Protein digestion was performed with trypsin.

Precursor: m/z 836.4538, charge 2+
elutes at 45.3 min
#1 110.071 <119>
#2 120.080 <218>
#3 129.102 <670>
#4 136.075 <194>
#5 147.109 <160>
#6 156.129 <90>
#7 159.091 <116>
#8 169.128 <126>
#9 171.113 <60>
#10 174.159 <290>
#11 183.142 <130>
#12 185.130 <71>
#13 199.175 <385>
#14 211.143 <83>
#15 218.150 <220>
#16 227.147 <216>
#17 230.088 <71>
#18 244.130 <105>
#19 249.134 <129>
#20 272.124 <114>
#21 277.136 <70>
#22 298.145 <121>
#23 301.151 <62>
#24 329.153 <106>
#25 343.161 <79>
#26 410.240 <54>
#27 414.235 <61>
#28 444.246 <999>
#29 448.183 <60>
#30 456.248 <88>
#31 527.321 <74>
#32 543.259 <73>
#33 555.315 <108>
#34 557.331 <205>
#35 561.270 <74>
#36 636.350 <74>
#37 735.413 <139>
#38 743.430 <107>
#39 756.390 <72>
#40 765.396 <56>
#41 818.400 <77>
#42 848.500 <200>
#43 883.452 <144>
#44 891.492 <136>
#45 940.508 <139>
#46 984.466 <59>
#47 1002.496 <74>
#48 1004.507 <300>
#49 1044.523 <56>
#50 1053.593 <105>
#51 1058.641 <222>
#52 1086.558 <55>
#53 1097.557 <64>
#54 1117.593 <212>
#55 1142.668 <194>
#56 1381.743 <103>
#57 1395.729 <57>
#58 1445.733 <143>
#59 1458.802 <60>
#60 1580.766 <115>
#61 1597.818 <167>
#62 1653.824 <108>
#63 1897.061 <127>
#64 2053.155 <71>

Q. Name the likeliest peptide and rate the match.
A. LLGGDVINM[Oxidation]SVIPEAK (0.99)

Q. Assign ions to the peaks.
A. y2 at 218.150; y4 at 444.246; y5 at 557.331; y7 at 743.430; y9 at 1004.507; y10 at 1117.593; y14 at 1445.733; b5 at 456.248; b6 at 555.315; y1-H2O at 129.102; y9-CH4SO at 940.508; y10-CH4SO at 1053.593; b11-H2O at 1097.557; a6 at 527.321; GDV internal at 272.124; LGGD internal at 343.161; NM[Oxidation]SV internal at 448.183

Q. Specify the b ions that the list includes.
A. b5 and b6.

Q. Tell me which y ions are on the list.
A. y2, y4, y5, y7, y9, y10 and y14.